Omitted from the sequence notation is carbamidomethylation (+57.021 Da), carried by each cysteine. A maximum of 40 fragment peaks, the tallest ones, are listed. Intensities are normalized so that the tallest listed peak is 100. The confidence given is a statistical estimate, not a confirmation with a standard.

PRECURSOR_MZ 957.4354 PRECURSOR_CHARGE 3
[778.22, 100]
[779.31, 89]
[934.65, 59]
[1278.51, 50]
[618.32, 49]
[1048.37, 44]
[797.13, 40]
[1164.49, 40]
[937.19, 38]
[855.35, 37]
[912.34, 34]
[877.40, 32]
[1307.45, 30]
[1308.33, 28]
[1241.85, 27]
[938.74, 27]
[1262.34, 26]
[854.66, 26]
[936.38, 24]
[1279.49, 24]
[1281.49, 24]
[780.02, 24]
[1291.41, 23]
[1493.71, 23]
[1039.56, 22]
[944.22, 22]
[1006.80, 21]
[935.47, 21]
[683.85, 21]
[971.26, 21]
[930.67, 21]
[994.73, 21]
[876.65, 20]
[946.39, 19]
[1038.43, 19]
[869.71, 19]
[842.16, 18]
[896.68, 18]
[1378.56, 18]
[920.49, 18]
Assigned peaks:
mz,ion
618.32,y5
778.22,y6
797.13,b15++
854.66,b16++
877.40,y7
912.34,y16++
934.65,y8
935.47,y8 M+1
1048.37,b10
1241.85,b23++
1278.51,y11
1279.49,y11 M+1
1291.41,b24++
1307.45,y24++ or b12
1378.56,b13
1493.71,b14
Sequence: KEPAPEPVAEVCADVDNDGVCDNVDR
Estimated probability: 90%
Lower-ranked matches: none found
Matched intensity: 49% | Neutral mass: 2869.284 Da

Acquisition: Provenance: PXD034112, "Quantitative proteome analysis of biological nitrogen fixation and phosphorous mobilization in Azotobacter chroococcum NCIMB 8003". Label-free quantitative proteomics of the free-living diazotroph Azotobacter chroococcum grown under nitrogen-fixing (diazotrophic) and/or phosphorus-mobilizing conditions. Cells were sampled at matched growth and consumption rates to compare proteome changes between conditions. The dataset was later reanalysed to test how statistical methods affect functional enrichment. Enzyme used for proteolysis: trypsin. Recorded with CID fragmentation (instrument: Orbitrap Fusion). Fragment masses are of low resolution, good to about 0.5 m/z.